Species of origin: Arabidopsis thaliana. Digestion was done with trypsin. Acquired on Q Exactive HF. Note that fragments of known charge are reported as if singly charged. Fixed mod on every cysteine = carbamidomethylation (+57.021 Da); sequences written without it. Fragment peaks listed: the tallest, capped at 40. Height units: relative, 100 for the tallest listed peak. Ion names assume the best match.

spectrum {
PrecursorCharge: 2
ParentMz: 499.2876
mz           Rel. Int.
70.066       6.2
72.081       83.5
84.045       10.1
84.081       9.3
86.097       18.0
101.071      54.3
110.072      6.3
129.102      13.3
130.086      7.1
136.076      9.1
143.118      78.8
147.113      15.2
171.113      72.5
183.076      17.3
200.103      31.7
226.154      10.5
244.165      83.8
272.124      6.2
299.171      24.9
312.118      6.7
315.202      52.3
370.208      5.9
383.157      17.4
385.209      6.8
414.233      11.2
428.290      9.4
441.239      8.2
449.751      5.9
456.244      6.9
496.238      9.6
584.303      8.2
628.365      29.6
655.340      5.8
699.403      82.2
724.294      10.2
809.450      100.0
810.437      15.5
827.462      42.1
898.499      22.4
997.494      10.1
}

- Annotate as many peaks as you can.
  [(147.113, "y1 +K"), (244.165, "y2 +P"), (315.202, "y3 +A"), (428.290, "y4 +L"), (628.365, "y6 +EA"), (699.403, "y7 +A"), (827.462, "y8 +Q"), (414.233, "y8++"), (898.499, "y9 +A"), (449.751, "y9++"), (171.113, "b2 +VA"), (299.171, "b3 +Q"), (370.208, "b4 +A"), (129.102, "y1-H2O"), (130.086, "y1-NH3"), (226.154, "y2-H2O"), (809.450, "y8-H2O"), (810.437, "y8-NH3"), (441.239, "y9-NH3++"), (143.118, "a2"), (200.103, "int(AQ)"), (272.124, "int(AEA)"), (385.209, "int(AEAL)"), (70.066, "immonium P"), (72.081, "immonium V"), (84.045, "immonium E-H2O"), (84.081, "immonium K-NH3"), (86.097, "immonium L/I"), (101.071, "immonium Q")]

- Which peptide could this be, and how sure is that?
  1) VAQAEALAPK (confidence 99%)

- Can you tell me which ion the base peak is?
  At m/z 809.450 the ion is y8-H2O, which denotes the last 8 residues (QAEALAPK), charge 1+ after loss of water.

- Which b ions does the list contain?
  b2, b3 and b4.